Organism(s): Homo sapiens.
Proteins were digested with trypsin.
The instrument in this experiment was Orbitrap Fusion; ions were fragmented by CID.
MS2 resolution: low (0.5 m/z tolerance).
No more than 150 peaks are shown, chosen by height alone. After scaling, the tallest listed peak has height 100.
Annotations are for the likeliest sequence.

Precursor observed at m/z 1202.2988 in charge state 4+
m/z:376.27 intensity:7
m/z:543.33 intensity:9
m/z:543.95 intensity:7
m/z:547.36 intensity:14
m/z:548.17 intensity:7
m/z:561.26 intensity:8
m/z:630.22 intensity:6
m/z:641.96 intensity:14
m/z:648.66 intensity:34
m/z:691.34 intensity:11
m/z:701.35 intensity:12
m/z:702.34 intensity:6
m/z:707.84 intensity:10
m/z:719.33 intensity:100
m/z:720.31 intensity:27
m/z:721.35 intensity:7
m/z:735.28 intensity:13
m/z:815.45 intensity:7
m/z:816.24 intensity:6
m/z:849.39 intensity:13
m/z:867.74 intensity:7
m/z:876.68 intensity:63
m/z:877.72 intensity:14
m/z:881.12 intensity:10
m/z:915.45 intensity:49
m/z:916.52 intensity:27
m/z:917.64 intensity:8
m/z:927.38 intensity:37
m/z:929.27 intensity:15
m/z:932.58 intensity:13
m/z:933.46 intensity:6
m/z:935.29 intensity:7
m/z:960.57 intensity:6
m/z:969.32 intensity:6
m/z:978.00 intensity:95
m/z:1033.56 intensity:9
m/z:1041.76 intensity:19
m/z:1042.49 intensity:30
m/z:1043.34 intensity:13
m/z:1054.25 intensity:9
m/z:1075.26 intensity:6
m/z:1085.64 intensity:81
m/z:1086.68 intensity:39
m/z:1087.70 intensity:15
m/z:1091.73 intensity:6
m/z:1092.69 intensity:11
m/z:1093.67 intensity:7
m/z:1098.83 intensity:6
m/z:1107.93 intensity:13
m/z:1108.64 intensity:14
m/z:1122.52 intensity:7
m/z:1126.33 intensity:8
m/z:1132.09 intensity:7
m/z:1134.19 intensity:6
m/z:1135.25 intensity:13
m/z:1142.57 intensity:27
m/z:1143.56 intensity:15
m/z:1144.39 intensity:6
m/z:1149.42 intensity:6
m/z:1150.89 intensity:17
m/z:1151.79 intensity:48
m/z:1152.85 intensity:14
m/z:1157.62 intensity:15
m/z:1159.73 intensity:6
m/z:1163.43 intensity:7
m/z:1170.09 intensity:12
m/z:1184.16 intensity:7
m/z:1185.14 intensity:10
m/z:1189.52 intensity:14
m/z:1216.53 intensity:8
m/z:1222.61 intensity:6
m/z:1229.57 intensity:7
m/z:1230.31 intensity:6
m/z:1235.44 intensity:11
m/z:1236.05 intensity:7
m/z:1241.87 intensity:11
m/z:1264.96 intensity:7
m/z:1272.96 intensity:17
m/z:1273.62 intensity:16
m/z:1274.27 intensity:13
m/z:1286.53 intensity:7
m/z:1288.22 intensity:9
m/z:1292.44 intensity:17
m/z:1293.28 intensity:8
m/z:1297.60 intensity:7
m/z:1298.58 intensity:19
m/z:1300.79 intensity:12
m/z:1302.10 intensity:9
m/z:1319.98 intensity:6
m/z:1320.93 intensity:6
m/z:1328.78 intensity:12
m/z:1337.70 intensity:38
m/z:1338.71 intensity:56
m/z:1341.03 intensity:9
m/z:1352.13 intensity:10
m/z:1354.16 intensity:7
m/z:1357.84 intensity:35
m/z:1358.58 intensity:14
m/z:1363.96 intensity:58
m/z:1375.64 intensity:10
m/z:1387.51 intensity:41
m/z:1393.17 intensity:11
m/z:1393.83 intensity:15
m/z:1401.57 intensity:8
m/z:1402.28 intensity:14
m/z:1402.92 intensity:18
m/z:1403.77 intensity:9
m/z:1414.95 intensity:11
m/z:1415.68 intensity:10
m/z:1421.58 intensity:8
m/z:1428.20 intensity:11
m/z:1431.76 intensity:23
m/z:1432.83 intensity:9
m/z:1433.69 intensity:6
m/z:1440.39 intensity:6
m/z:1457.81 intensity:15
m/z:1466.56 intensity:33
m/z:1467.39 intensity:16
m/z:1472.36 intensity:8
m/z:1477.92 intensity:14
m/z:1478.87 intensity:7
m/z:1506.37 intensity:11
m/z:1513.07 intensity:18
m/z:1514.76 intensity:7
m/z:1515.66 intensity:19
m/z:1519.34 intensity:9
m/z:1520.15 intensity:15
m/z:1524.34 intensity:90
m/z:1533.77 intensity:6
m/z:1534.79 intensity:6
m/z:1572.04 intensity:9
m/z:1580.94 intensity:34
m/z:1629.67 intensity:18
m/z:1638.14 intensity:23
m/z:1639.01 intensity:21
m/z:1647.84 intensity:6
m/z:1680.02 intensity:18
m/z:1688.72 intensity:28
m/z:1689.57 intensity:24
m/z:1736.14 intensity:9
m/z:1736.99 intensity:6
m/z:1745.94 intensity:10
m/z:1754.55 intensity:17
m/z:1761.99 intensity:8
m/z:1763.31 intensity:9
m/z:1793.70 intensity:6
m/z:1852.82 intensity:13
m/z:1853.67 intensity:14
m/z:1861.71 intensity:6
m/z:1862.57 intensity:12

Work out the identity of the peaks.
  376.27 y(1) +K(+229.16)
  547.36 y(3) +GN
  648.66 y(4) +T
  1222.61 y(9)
  1337.70 y(10) +D
  876.68 y(12)^2 +GK(+229.16)
  927.38 y(13)^2 +T
  1401.57 y(21)^2
  1466.56 y(22)^2 +E
  1638.14 y(25)^2 +DLD
  1688.72 y(26)^2 +T
  1861.71 y(30)^2
  561.26 b(3) +(+229.16)-DSE
  719.33 b(5) +SA
  915.45 b(7) +PV
  1085.64 b(8) +K(+42.01)
  1142.57 b(9) +G
  1300.79 b(11) +GT
  1431.76 b(12) +M
  1647.84 b(14) +TD
  881.12 b(15)^2 +L
  960.57 y(7)-H2O
  701.35 b(5)-H2O
  1519.34 b(26)-H2O^2
  543.33 b(3)-H2O or b(8)^2
  849.39 y(6) or y(19)^3
  1477.92 b(25)^2 or b(37)^3
  548.17 y(3) M+1
  702.34 b(5)-H2O M+1
  720.31 b(5) M+1
  916.52 b(7) M+1
  1086.68 b(8) M+1
  1143.56 b(9) M+1
  1432.83 b(12) M+1

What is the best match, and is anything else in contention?
(+229.16)-DSESAPVK(+42.01)GGTMTDLDEQEDESMETTGK(+229.16)DEDENSTGNK(+229.16) (0.99)

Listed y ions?
y1, y3, y4, y9, y10, y12, y13, y21, y22, y25, y26 and y30.

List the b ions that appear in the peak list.
b3, b5, b7, b8, b9, b11, b12, b14 and b15.

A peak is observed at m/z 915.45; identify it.
The m/z 915.45 peak is b(7), meaning the first 7 residues (DSESAPV), charge 1+.

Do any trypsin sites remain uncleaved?
Yes, 1: after K28.